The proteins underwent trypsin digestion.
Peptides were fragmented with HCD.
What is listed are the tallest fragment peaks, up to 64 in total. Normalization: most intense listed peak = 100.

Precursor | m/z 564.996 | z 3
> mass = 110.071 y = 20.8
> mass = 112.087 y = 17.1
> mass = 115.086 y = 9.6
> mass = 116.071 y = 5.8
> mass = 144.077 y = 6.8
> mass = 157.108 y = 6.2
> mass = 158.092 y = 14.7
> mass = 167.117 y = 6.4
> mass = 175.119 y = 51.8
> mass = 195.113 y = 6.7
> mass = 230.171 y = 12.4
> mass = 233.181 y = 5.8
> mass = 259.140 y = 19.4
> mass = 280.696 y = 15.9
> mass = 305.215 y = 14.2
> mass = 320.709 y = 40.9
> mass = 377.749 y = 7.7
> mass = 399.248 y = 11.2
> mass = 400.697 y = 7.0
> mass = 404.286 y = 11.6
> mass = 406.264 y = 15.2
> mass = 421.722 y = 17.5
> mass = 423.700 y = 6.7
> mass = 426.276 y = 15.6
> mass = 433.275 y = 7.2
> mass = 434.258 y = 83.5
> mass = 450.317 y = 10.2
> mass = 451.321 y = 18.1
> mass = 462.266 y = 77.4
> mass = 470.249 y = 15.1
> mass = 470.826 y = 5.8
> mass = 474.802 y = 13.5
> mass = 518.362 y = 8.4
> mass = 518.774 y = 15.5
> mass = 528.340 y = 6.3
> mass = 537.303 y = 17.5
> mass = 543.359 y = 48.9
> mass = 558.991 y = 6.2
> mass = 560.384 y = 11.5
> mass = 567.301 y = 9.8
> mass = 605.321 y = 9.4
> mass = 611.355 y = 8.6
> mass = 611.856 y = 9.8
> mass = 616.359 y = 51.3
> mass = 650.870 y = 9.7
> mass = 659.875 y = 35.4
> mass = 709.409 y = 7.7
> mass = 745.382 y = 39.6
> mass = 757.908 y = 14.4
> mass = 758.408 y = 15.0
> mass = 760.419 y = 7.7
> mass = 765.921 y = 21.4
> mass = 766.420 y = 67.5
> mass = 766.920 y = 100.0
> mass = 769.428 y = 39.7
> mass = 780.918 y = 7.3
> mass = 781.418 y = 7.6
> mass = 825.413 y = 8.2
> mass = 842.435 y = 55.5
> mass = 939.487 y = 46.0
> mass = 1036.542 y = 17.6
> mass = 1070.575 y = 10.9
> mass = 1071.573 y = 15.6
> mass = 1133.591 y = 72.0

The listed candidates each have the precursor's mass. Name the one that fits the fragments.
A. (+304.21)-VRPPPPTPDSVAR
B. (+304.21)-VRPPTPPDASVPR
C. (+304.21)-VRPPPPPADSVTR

Answer: C

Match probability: 0.99
Fragment assignments: 462.27 is y4 | 1133.59 is y11 | 842.44 is y8 | 175.12 is y1 | 616.36 is b9++ | 543.36 is b2-NH3 | 939.49 is y9 | 320.71 is b3-NH3++ | 745.38 is y7 | 659.88 is b10++ | 259.14 is y2-NH3 | 1036.54 is y10 | 421.72 is y8++ | 112.09 is imm(R-NH3) | 280.70 is b2++ | 426.28 is b5++ | 518.77 is y10++ | 470.25 is y9++ | 158.09 is y1-NH3 | 305.22 is whole tag | 474.80 is b6++ | 404.29 is b1 | 560.38 is b2 | 567.30 is y11++ | 650.87 is b10-H2O++ | 825.41 is y8-NH3 | 709.41 is b11++ | 377.75 is b4++ | 195.11 is int PP | 167.12 is int PP-CO | 558.99 is p-H2O+++ | 157.11 is y1-H2O